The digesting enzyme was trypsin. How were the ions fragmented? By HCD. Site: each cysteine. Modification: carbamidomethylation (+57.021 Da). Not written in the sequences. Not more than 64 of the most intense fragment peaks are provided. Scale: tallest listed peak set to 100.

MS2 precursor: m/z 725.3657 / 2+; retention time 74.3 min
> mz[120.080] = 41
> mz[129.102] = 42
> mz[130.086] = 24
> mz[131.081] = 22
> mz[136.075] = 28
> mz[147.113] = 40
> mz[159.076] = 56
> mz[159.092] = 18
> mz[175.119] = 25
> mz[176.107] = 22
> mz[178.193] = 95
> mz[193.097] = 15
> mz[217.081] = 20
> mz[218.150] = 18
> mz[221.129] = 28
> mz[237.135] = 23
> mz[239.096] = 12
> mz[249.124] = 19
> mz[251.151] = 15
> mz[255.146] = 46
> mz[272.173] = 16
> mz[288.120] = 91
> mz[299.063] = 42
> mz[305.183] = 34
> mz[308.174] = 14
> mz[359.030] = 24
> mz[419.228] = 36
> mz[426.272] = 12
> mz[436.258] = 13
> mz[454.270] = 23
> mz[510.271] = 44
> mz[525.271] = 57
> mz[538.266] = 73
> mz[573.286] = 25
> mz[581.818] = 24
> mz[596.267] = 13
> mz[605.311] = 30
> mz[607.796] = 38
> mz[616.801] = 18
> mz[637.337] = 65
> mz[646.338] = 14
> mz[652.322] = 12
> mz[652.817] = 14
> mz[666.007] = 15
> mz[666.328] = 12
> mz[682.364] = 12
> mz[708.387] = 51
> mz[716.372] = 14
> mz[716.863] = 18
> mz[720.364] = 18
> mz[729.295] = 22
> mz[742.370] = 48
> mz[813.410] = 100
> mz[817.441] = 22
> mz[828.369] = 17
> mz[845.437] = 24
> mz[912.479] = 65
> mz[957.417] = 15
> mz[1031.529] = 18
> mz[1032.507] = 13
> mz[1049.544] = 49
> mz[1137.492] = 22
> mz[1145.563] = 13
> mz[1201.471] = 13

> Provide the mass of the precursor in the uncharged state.
1448.717 Da, from (m/z − 1.00728) × 2.

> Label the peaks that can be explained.
147.113 -> y1 +K; 218.150 -> y2 +A; 305.183 -> y3 +S; 419.228 -> y4 +N; 605.311 -> y5 +W; 742.370 -> y6 +H; 813.410 -> y7 +A; 912.479 -> y8 +V; 1049.544 -> y9 +H; 525.271 -> y9(2+); 581.818 -> y10(2+) +L; 646.338 -> y11(2+) +E; 159.076 -> b2 +SA; 288.120 -> b3 +E; 538.266 -> b5 +LH; 637.337 -> b6 +V; 708.387 -> b7 +A; 845.437 -> b8 +H; 1145.563 -> b10 +WN; 573.286 -> b10(2+); 616.801 -> b11(2+) +S; 652.322 -> b12(2+) +A; 129.102 -> y1-18; 130.086 -> y1-17; 1031.529 -> y9-18; 1032.507 -> y9-17; 607.796 -> b11-18(2+); 131.081 -> a2; 510.271 -> a5; 817.441 -> a8; 716.372 -> p-18(2+); 716.863 -> p-17(2+); 237.135 -> int HV; 251.151 -> int LH; 308.174 -> int HVA; 159.092 -> imm W

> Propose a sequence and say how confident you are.
SAELHVAHWNSAK (prob. 99%)

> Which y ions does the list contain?
y1, y2, y3, y4, y5, y6, y7, y8, y9, y10 and y11.

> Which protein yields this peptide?
Carbonic anhydrase 1 (CA1, P00915), residues 116 to 128.

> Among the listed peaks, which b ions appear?
b2, b3, b5, b6, b7, b8, b10, b11 and b12.

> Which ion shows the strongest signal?
The peak at m/z 813.410 belongs to y7, i.e. the last 7 residues (AHWNSAK), charge 1+.